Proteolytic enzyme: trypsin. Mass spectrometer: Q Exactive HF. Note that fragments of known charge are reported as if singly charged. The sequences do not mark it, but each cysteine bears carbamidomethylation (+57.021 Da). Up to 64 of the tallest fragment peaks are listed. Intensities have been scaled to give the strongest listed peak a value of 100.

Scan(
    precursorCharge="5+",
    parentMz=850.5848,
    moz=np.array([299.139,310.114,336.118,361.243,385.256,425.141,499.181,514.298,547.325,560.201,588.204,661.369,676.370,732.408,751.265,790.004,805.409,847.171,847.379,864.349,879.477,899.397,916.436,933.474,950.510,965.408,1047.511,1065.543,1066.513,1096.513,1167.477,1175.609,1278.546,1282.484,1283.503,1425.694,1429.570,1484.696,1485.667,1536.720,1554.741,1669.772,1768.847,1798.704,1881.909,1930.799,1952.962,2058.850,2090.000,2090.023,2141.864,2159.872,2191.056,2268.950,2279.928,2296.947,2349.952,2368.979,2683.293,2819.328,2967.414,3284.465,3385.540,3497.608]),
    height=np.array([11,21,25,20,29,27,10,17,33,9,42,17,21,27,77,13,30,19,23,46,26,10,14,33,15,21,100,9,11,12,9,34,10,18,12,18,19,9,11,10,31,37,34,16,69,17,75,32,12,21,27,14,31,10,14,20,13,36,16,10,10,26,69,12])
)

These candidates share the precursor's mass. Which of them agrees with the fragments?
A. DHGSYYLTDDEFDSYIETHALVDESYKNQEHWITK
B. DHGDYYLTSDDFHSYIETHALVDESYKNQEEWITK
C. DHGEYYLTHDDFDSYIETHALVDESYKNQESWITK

B, DHGDYYLTSDDFHSYIETHALVDESYKNQEEWITK.

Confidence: 98%
Matched peaks: 310.114 b3, 336.118 int(GDY), 361.243 y3, 425.141 b4, 499.181 int(GDYY), 547.325 y4, 588.204 b5, 676.370 y5, 751.265 b6, 790.004 b20+++, 805.409 y6, 847.171 parent-NH3^5, 847.379 parent-NH3^5 isotope, 864.349 b7, 916.436 y7-NH3, 933.474 y7, 965.408 b8, 1047.511 y8, 1066.513 y26+++, 1167.477 b10, 1175.609 y9, 1282.484 b11, 1425.694 y11, 1429.570 b12, 1536.720 y12-H2O, 1554.741 y12, 1669.772 y13, 1768.847 y14, 1798.704 b15-H2O, 1881.909 y15, 1952.962 y16, 2058.850 b17, 2090.023 y17, 2141.864 b18-H2O, 2159.872 b18, 2191.056 y18, 2268.950 a19, 2296.947 b19, 2349.952 b20-H2O, 2683.293 y22, 2967.414 y24, 3284.465 y27, 3385.540 y28